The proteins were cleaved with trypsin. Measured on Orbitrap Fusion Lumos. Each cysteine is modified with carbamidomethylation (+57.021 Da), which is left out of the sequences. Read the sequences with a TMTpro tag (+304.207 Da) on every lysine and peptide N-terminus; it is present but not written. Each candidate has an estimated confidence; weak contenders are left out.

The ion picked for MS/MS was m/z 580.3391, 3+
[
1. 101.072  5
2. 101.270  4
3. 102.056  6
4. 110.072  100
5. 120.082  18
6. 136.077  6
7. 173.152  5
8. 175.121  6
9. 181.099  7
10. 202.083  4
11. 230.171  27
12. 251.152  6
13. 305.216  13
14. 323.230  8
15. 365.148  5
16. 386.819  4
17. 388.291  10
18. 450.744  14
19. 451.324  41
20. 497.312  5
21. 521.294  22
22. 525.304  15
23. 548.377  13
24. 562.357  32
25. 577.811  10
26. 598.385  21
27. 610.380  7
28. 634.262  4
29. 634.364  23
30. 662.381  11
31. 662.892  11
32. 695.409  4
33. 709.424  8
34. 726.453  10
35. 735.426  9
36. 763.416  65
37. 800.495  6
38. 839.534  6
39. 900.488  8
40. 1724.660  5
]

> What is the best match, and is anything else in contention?
1. SEIEHLQFK: 99%

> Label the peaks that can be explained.
101.072 is immonium Q, 102.056 is immonium E, 110.072 is immonium H, 120.082 is immonium F, 251.152 is internal-HL, 305.216 is whole tag, 450.744 is b5++, 451.324 is y1, 521.294 is b2, 598.385 is y2, 634.364 is b3, 709.424 is y3-NH3, 726.453 is y3, 735.426 is a4, 763.416 is b4, 839.534 is y4, 900.488 is b5

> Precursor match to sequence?
The error is +2.5 ppm, given a calculated m/z of 580.3376.

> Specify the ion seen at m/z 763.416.
m/z 763.416 is assigned as b4, that is, the first 4 residues (SEIE), charge 1+.

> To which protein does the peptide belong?
BBSome complex member BBS7 (Bbs7, Q8K2G4), residues 347 to 355.